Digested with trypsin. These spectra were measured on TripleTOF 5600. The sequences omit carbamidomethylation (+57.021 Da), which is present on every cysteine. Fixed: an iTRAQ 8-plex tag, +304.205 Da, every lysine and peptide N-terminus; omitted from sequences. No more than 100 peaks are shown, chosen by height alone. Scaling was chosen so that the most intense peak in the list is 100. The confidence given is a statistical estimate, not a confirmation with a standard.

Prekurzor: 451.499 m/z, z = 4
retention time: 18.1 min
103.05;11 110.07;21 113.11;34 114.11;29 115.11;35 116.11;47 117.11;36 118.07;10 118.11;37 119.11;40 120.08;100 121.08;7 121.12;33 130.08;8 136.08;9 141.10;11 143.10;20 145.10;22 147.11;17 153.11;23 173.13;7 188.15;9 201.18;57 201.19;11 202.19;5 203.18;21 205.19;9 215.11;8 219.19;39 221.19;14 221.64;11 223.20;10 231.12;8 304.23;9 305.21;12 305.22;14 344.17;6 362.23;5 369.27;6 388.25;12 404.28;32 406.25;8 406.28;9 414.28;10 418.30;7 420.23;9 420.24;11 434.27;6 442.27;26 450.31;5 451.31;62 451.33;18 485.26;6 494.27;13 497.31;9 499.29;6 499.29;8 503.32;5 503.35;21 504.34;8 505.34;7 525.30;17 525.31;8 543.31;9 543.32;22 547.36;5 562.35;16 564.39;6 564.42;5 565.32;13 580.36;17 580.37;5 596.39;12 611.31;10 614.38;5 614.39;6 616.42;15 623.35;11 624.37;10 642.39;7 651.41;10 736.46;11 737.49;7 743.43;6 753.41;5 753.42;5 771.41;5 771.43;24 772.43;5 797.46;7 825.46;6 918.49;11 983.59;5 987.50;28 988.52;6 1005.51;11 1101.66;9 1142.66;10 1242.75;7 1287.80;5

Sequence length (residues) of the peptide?
Peptide length = 10 residues.

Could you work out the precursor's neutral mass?
A neutral mass of 1801.967 Da follows from (m/z − 1.00728) × 4.

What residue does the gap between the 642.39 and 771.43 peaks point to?
Measured gap 129.04 versus residue mass 129.04: a match to glutamate (E).

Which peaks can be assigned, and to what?
y2 +EK = 580.36, y3 +A = 651.41, b1 +H = 442.27, b1 2+ = 221.64, b2 +T = 543.32, b3 +V = 642.39, b4 +E = 771.43, b5 +F = 918.49, b6 +S = 1005.51, y2-H2O = 562.35, b2-H2O = 525.30, b3-H2O = 624.37, b4-H2O = 753.42, b6-H2O = 987.50, b6-H2O 2+ = 494.27, a1 = 414.28, a3 = 614.39, a4 = 743.43, imm. H = 110.07, tag reporter = 113.11, tag reporter = 114.11, tag reporter = 115.11, tag reporter = 116.11, tag reporter = 117.11, tag reporter = 118.11, tag reporter = 119.11, tag reporter = 121.12, b4 iso1 = 772.43

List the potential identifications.
1. HTVEFSFAEK: 99%

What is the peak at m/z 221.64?
The ion b1 2+ accounts for m/z 221.64: the first residue (H), charge 2+.

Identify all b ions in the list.
b1, b2, b3, b4, b5 and b6.

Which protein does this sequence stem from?
Patellin-3 (Ahy_B03g067309, A0A445A6E4), residues 539 to 548; number of other genes with the same peptide: 1.